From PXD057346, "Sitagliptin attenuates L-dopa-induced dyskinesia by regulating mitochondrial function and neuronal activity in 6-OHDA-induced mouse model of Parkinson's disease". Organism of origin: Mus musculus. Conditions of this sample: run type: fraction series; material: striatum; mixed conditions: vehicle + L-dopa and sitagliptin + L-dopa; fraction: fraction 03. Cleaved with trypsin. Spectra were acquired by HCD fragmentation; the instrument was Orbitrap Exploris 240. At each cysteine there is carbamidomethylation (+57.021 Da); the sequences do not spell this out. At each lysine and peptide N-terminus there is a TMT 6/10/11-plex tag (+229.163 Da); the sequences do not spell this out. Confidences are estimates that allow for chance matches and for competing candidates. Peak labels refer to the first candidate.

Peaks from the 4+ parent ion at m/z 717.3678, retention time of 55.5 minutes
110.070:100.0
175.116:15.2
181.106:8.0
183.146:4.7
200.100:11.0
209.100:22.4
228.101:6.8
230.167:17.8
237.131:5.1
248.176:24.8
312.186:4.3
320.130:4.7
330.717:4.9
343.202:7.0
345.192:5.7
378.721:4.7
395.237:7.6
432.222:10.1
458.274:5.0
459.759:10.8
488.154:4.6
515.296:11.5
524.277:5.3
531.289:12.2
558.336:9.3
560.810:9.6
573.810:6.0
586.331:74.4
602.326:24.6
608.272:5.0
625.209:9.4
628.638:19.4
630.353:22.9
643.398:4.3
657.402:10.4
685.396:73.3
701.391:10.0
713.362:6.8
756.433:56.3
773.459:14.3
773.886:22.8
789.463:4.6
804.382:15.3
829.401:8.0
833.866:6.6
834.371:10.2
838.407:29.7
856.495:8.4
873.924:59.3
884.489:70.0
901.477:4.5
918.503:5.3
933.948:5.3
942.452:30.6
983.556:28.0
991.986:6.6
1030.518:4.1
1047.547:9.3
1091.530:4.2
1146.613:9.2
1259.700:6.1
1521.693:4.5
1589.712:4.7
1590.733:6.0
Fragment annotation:
110.070,Imm-H
586.331,b4
685.396,b5
884.489,b7
873.924,y13(2+)
756.433,b6
942.452,y14(2+)
838.407,y12(2+)
983.556,b8
630.353,y8(2+)
773.886,y11(2+)
209.100,internal HA
628.638,y14(3+)
230.167,whole tag
804.382,b14(2+)
175.116,y1
515.296,b3
200.100,internal AQ
459.759,y5(2+)
657.402,a5
560.810,b9(2+)
558.336,a4
1047.547,y6
1146.613,y7
856.495,a7
181.106,internal HA-28
829.401,y12-18(2+)
395.237,y4(2+)
991.986,y15(2+)
1259.700,y8
573.810,y7(2+)
1590.733,b14-17
345.192,b1
524.277,y6(2+)
918.503,y5
933.948,y14-17(2+)
237.131,internal VH
458.274,b2
330.717,y3(2+)
789.463,y4
901.477,y5-17
643.398,y3-17
1091.530,y17(2+)
1030.518,y6-17
Possible identities:
* DLGAVAQVHAEN[Deamidated]GDIVEEEQKR (fairly confident)
Chemical formula: C116[13C]8H202N32[15N]2O43
Precursor mass error: -15.8 ppm
Intensity explained: 83%
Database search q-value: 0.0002
Source protein: Dihydropyrimidinase-related protein 4 (Dpysl4, O35098)
Position in protein: 190-211
Species: Mus musculus
Observed mass: 2865.442 Da
Residues the ladder does not order: N12-D14, Q20-K21